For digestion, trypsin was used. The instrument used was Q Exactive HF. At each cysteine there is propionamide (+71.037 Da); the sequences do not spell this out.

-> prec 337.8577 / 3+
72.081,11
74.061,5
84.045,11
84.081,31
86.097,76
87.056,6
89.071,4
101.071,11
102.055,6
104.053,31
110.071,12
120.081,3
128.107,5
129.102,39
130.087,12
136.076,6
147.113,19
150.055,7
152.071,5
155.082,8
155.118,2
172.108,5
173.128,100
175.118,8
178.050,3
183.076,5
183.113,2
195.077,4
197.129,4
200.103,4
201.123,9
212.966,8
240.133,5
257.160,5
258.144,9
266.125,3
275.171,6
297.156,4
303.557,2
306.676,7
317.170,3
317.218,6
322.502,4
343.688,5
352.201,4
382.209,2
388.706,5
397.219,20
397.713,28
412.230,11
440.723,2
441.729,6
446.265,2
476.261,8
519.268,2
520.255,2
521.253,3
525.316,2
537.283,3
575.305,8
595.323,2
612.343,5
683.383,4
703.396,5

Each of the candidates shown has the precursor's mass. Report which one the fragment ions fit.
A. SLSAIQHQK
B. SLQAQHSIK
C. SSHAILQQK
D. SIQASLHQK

It's D: SIQASLHQK.

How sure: firm
Explained peaks: y(1)++ = 74.061, Imm-Q-NH3 = 84.045, Imm-K-NH3 = 84.081, Imm-L/I = 86.097, Imm-Q = 101.071, Imm-H = 110.071, y(1)-H2O+ = 129.102, y(1)-NH3+ = 130.087, y(1)+ = 147.113, int(QA-CO) = 172.108, a(2)+ = 173.128, b(2)-H2O+ = 183.113, int(QA) = 200.103, b(2)+ = 201.123, y(2)-H2O+ = 257.160, y(2)-NH3+ = 258.144, int(HQ) = 266.125, y(2)+ = 275.171, y(5)++ = 306.676, b(4)-H2O+ = 382.209, y(7)-H2O++ = 397.219, y(7)-NH3++ = 397.713, y(3)+ = 412.230, y(4)+ = 525.316, y(5)-NH3+ = 595.323, y(5)+ = 612.343, y(6)+ = 683.383